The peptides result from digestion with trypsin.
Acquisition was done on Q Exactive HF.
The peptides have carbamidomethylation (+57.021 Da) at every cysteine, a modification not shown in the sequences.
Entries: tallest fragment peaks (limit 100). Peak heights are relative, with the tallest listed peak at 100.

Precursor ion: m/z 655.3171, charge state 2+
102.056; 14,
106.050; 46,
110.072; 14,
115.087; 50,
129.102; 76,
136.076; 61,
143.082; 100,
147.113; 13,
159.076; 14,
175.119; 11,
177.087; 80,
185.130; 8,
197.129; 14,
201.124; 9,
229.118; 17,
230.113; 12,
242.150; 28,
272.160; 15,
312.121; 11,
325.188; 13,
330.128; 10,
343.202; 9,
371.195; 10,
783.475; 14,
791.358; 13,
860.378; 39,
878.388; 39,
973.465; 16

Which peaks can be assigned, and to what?
106.05	y1
177.09	y2
143.08	b2
242.15	b3
371.20	b4
791.36	b8
878.39	b9
159.08	y2-H2O
230.11	y3-H2O
860.38	b9-H2O
973.47	b10-H2O
115.09	a2
185.13	int(LA)
201.12	int(SL)
229.12	int(VE)
272.16	int(SLA)
312.12	int(EEA-H2O)
330.13	int(EEA)
102.06	imm. E
136.08	imm. Y

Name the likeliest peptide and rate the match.
1) AAVEEAGYSLAAAS	0.99